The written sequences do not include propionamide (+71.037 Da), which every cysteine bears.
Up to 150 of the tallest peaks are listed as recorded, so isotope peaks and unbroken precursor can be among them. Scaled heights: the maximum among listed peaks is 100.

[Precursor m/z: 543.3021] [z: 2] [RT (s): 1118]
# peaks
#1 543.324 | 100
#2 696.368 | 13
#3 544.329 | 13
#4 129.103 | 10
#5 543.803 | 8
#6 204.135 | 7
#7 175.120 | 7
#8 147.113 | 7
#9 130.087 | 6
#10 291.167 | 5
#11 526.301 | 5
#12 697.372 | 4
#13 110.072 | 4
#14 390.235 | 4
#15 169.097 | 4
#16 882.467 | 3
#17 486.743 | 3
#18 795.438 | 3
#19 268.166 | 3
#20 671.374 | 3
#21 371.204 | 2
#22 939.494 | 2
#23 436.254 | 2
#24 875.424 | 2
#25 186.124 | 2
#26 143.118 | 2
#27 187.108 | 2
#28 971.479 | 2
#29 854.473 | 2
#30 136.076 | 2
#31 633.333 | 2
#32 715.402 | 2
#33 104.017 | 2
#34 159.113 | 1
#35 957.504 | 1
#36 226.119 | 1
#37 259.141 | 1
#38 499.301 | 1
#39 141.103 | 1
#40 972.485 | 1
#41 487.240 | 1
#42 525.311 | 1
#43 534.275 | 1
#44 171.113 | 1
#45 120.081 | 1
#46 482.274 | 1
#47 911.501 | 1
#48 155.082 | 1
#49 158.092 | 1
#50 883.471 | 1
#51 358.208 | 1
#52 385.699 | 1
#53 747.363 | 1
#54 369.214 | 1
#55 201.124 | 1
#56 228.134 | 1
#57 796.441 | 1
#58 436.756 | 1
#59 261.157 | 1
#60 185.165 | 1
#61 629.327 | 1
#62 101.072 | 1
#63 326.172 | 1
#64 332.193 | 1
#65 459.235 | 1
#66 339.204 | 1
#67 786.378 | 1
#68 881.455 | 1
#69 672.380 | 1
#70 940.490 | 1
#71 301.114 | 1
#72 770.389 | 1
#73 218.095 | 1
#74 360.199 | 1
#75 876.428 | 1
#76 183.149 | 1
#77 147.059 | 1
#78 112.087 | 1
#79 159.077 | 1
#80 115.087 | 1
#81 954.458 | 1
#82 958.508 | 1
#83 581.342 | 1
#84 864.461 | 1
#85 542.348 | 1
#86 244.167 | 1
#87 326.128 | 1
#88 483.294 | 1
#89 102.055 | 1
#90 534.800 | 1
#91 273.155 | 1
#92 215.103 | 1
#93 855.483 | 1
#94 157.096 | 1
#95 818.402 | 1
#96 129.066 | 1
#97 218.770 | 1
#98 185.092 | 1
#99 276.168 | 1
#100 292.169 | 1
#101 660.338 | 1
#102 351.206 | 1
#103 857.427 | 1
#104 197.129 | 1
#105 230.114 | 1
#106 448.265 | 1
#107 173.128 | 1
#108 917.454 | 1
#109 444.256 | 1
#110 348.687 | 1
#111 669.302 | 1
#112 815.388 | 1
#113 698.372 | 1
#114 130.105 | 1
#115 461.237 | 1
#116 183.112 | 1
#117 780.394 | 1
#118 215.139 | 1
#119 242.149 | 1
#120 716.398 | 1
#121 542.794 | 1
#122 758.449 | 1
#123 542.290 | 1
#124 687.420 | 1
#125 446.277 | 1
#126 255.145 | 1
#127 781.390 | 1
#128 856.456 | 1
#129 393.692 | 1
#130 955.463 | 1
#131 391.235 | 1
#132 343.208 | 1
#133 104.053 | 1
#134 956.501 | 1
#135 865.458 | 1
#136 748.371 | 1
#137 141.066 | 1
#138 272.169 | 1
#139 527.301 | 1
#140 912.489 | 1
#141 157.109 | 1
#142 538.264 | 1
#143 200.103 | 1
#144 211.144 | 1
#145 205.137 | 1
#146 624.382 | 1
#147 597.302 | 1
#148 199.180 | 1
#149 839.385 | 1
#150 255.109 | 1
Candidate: VDRPLDVSGK
Certainty: 0.99
Mods: none | Calculated monoisotopic mass: 1084.5877 Da | Share of listed intensity explained: 28% | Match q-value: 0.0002 | Order taken from the database: V1-D2, P4-L5
What each peak is: 112.087 R-NH3 immonium, 129.103 y(1)-H2O, 130.087 y(1)-NH3, 130.105 y(1)-H2O+i, 147.113 y(1), 186.124 y(2)-H2O, 187.108 a(2), 204.135 y(2), 205.137 y(2)+i, 215.103 b(2), 273.155 y(3)-H2O, 291.167 y(3), 292.169 y(3)+i, 326.172 int PLD, 343.208 a(3), 348.687 b(6)(2+), 371.204 b(3), 390.235 y(4), 436.254 y(8)(2+), 436.756 y(8)(2+)+i, 482.274 int DRPL, 581.342 b(5), 696.368 b(6), 697.372 b(6)+i, 698.372 b(6)+2i, 715.402 y(7), 795.438 b(7), 796.441 b(7)+i, 854.473 y(8)-NH3, 855.483 y(8)-NH3+i, 864.461 b(8)-H2O, 865.458 b(8)-H2O+i, 882.467 b(8), 883.471 b(8)+i, 911.501 a(9), 939.494 b(9), 940.490 b(9)+i

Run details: Proteins were subjected to digestion with trypsin. Source instrument: Q Exactive.